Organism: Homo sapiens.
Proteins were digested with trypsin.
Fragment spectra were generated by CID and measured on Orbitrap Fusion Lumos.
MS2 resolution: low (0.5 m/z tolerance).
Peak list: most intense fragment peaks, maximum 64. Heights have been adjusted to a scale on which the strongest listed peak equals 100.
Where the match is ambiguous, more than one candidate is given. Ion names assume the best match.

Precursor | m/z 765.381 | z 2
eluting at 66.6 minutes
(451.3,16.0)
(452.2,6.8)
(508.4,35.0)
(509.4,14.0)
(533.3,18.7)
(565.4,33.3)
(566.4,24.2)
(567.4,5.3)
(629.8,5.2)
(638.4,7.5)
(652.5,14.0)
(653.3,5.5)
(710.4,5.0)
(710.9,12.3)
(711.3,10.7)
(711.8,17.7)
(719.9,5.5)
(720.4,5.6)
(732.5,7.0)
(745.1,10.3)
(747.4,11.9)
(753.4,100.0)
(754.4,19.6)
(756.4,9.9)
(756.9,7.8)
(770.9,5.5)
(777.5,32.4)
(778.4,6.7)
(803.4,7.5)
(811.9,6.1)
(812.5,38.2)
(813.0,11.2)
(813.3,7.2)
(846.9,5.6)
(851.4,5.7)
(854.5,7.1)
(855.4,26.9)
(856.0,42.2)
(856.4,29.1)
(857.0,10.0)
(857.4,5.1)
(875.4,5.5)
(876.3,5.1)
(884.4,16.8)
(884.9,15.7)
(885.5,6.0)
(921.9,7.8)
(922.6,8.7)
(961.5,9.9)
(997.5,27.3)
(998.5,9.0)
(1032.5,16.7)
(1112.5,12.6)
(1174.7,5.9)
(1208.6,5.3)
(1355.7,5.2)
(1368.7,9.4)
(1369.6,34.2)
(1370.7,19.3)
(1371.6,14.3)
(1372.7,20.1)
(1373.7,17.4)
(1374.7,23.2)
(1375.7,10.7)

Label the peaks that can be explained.
533.3: b2+
753.4: y6+
754.4: y6+ iso1
756.4: precursor-H2O++
777.5: b4+
778.4: b4+ iso1
851.4: y7-NH3+
961.5: b6+
997.5: y8+
998.5: y8+ iso1
1032.5: b7+
1112.5: y9+
1355.7: b9+

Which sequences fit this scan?
[+304.2071]-LDEDLAAYC[+57.0215]R
ID confidence: confident

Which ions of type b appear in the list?
b2, b4, b6, b7 and b9.

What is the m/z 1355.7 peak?
The ion b9+ accounts for m/z 1355.7: the first 9 residues (LDEDLAAYC), charge 1+.

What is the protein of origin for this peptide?
2',3'-cyclic-nucleotide 3'-phosphodiesterase (CNP, P09543), residues 103 to 112.

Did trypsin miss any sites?
Zero.